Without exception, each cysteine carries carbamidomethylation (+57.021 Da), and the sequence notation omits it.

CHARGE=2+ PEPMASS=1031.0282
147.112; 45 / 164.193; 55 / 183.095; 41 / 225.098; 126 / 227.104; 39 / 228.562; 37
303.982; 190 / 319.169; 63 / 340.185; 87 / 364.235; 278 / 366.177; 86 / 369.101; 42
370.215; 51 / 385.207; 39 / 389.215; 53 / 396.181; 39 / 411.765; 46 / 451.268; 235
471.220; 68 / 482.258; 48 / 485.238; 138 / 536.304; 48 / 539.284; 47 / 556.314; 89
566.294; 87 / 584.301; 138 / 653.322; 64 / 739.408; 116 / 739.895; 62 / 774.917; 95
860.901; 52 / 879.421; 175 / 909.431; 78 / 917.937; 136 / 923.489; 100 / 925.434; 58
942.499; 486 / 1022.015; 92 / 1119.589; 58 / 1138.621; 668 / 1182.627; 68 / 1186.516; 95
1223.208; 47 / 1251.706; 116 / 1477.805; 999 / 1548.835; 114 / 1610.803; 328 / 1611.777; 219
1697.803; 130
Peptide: IIHSPLTICFPEYTGANK
Probability correct: 90%
PTMs: only the fixed ones
Elemental formula: C94H145N23O27S
Monoisotopic mass: 2060.0401 Da
Explained intensity: 27%
Cleavages seen: 8 of 17
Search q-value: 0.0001
Protein: Guanine nucleotide-binding protein G(i) subunit alpha-2 (GNAI2, F6RQC9)
Location: 360-377
Observed mass: 2060.042 Da
Interpreted peaks:
  147.112 y1
  389.215 y4
  653.322 y6
  879.421 y8
  1186.516 y10
  1610.803 y14
  1697.803 y15
  917.937 y16^2
  364.235 b3
  451.268 b4
  1182.627 b10
  909.431 y16-17^2
  1022.015 prec-18^2

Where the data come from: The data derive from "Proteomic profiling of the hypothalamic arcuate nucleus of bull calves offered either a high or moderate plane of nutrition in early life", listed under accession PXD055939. The sample was sourced from Bos taurus. Recorded for this sample: material: hypothalamic arcuate nucleus. The sample was digested using trypsin. Mass spectrometer Q Exactive HF, fragmentation HCD.